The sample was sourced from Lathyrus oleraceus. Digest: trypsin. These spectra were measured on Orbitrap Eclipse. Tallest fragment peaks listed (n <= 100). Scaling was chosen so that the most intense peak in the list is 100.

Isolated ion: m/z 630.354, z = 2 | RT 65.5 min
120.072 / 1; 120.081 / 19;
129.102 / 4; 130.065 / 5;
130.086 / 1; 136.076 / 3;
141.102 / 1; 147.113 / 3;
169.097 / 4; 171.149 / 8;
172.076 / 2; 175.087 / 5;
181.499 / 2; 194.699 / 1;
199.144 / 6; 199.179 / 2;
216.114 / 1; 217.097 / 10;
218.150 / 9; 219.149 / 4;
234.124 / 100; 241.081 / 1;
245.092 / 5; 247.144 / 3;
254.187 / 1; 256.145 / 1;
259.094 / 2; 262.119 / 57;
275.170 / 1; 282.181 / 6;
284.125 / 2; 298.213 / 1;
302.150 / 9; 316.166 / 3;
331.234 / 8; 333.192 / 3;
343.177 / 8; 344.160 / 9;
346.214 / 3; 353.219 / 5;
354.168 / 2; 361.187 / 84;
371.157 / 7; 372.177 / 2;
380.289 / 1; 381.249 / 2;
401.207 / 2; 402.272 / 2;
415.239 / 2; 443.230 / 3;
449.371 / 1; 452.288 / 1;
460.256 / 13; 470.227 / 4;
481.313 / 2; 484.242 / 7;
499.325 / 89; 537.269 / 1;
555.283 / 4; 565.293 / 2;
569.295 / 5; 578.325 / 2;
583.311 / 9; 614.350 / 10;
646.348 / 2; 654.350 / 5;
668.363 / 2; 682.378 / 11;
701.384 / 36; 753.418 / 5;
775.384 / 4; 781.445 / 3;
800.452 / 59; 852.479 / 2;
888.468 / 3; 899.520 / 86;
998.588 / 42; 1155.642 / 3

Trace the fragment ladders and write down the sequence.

The 2+ precursor at m/z 630.354 corresponds to a neutral mass of 1258.693 Da.

y-ion ladder, read starting at the C-terminus, from H2O plus a proton (19.018):
y1 147.113: +128.095 = K
y2 218.150: +71.037 = A
y3 331.234: +113.084 = L/I
y4 402.272: +71.038 = A
y5 499.325: +97.053 = P
y6 614.350: +115.025 = D
y7 701.384: +87.034 = S
y8 800.452: +99.068 = V
y9 899.520: +99.068 = V
y10 998.588: +99.068 = V
Gap between the last y ion and the whole peptide (MH+): 261.11 = possibly F + N (order not shown)

b ions: N-terminus first, starting mass one proton (1.007):
b2 262.119: +261.112 = possibly F + N (order not shown)
b3 361.187: +99.068 = V
b4 460.256: +99.069 = V

Result: (261.112 Da)VVVSDPALAK, incomplete where a mass is shown. Read L as L or I.

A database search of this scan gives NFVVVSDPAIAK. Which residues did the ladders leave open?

Gap 261.112 -> NF (261.111)
Its calculated mass is 1258.692 Da, and the precursor gives 1258.693.

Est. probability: 0.99
Matched peaks:
120.081  immonium F
129.102  y1-H2O
130.086  y1-NH3
141.102  int PA-CO
147.113  y1
169.097  int PA
171.149  int VV-CO
199.144  int VV
218.150  y2
219.149  int FV-CO
234.124  a2
245.092  b2-NH3
247.144  int FV
262.119  b2
282.181  int PAI
284.125  int DPA
298.213  int VVV
331.234  y3
333.192  a3
343.177  b3-H2O
344.160  b3-NH3
346.214  int FVV
353.219  int PAIA
361.187  b3
371.157  int SDPA
401.207  int VVSD
402.272  y4
443.230  b4-NH3
460.256  b4
499.325  y5
614.350  y6
701.384  y7
800.452  y8
899.520  y9
998.588  y10